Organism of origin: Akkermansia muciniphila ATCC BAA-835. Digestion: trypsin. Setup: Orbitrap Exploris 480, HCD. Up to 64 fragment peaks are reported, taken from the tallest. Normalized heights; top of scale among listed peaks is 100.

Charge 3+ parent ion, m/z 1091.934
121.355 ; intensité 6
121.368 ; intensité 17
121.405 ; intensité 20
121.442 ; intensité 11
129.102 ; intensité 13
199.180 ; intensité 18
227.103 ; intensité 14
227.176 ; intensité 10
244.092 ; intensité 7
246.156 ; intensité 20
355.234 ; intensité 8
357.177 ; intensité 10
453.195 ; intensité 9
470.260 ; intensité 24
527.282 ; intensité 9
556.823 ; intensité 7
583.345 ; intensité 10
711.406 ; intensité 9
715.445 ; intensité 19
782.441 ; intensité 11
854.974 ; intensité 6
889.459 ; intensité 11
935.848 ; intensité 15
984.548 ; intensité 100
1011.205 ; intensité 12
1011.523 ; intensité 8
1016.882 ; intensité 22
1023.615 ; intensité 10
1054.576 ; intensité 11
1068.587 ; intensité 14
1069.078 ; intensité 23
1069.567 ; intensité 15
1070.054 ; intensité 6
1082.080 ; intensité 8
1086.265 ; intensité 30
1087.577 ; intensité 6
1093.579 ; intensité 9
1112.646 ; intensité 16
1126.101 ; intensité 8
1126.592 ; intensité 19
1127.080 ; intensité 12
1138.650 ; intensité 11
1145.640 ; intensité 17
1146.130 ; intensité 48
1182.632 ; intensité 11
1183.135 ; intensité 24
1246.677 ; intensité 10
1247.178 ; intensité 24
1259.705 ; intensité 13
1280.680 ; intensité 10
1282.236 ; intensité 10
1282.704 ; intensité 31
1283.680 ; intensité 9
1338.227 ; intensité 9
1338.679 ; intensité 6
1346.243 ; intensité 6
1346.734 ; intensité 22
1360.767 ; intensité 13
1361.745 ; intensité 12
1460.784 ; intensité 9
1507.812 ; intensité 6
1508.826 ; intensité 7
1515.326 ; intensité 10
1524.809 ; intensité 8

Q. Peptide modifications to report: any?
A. No modifications to list.

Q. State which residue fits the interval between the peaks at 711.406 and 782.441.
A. Gap 71.035: alanine (A), residue mass 71.037.

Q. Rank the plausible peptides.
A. IIQDLQAKIDGNKESLFTFKPGDVKLEAR (confidence 99%)

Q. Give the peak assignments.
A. 199.18 (a2); 227.18 (b2); 244.09 (internal QD); 246.16 (y2); 355.23 (b3); 357.18 (internal IQD); 470.26 (b4); 556.82 (y10^2+); 583.35 (b5); 711.41 (b6); 715.45 (y6); 782.44 (b7); 984.55 (y9); 1023.62 (b9); 1068.59 (y19^2+); 1086.27 (precursor-NH3^3+); 1112.65 (y10); 1126.10 (y20^2+); 1138.65 (b10); 1145.64 (b20^2+); 1182.63 (y21^2+); 1183.14 (y21^2+ 13C); 1246.68 (y22^2+); 1247.18 (y22^2+ 13C); 1259.71 (y11); 1346.24 (y24^2+); 1360.77 (y12); 1507.81 (y13); 1508.83 (y13 13C); 1515.33 (y27-H2O^2+)